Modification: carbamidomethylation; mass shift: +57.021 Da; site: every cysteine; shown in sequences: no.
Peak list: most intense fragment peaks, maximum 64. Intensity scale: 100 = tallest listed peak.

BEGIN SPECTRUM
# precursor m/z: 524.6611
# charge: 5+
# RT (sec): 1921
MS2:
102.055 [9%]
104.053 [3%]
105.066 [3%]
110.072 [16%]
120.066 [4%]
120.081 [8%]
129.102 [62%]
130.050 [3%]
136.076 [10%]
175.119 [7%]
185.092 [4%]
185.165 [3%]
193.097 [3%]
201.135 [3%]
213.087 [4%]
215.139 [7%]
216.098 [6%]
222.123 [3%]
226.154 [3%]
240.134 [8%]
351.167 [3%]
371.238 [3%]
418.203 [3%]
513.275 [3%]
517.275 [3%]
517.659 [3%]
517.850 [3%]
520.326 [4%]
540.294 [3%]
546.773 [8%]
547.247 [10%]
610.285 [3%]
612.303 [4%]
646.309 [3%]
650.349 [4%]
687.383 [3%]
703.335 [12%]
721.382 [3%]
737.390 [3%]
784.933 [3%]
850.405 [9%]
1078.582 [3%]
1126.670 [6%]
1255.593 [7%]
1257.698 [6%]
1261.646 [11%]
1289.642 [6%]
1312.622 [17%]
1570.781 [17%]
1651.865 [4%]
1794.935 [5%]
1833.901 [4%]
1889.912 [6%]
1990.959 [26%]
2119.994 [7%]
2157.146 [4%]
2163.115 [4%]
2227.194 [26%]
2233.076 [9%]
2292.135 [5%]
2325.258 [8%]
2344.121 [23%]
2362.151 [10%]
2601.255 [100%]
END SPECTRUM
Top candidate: EKELETGPKASHGYGGKFGVEQDR
Confidence: confident
Formula: C113H175N33O39; Calculated mass: 2618.2725 Da; Share of listed intensity explained: 38%; Bond coverage: 14 of 23; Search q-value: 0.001; Organism: Mus musculus; Neutral mass: 2618.269 Da; Residues the ladder does not order: E1-K2, G7-H12, G15-K17, Q22-D23
Annotation:
ion	m/z
y19	1990.959
y22-H2O	2344.121
y12	1312.622
H immonium	110.072
y6	703.335
y22	2362.151
y4	547.247
Y immonium	136.076
y7	850.405
a1	102.055
y21	2233.076
F immonium	120.081
y10++	546.773
b2-H2O	240.134
y1	175.119
y11	1255.593
y20	2119.994
b12-H2O	1289.642
y18	1889.912
b3-H2O++	185.092
y3	418.203
y5	646.309

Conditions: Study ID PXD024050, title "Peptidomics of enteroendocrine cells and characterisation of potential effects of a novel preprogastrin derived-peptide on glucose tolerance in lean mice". The sample was taken from Mus musculus. Keep in mind that nobody digested this sample with a protease before measuring it. Instrument = Q Exactive.